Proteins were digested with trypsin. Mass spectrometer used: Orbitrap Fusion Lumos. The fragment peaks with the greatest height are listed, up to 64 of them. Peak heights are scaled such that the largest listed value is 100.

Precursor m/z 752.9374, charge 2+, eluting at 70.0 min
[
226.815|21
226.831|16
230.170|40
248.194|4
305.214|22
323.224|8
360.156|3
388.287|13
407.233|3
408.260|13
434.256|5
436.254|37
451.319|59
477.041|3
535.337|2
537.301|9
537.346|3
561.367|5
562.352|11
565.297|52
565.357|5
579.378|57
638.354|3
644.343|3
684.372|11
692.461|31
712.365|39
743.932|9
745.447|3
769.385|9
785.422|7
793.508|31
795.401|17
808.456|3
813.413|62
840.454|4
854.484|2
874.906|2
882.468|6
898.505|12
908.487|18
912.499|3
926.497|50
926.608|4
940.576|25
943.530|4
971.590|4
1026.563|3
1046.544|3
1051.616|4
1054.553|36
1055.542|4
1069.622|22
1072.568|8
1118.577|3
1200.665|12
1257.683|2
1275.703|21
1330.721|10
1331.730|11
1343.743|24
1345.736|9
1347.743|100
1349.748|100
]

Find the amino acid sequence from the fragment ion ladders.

The neutral mass is 1503.860 Da for the 2+ precursor at m/z 752.9374.

In the y series, reading runs from the C-terminus and begins at water plus a proton (19.018):
y1 451.319: +432.301 = K(+304.21)
y2 579.378: +128.059 = Q
y3 692.461: +113.083 = L/I
y4 793.508: +101.047 = T
y5 940.576: +147.068 = F
y6 1069.622: +129.046 = E
How far from the last y ion to MH+? 435.25 = M with the terminal +304.21

The b series is read from the N-terminus and starts from a proton (1.007):
b1 436.254: +435.247 = M with the terminal +304.21
b2 565.297: +129.043 = E
b3 712.365: +147.068 = F
b4 813.413: +101.048 = T
b5 926.497: +113.084 = L/I
b6 1054.553: +128.056 = Q
How far from the last b ion to MH+ minus water? 432.30 = K(+304.21)

The matching sequence is [+304.2071]-MEFTIQK[+304.2071], which has a calculated mass of 1503.862 Da. Note that the steps do not separate L from I.

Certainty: 0.99
Interpreted peaks: {"whole tag": 305.214, "a1": 408.260, "b1": 436.254, "y1": 451.319, "a2": 537.301, "y2-H2O": 561.367, "y2-NH3": 562.352, "b2": 565.297, "y2": 579.378, "a3": 684.372, "y3": 692.461, "b3": 712.365, "parent-H2O 2+": 743.932, "a4": 785.422, "y4": 793.508, "b4-H2O": 795.401, "b4": 813.413, "a5": 898.505, "b5-H2O": 908.487, "b5": 926.497, "y5": 940.576, "a6": 1026.563, "y6-H2O": 1051.616, "b6": 1054.553, "y6": 1069.622}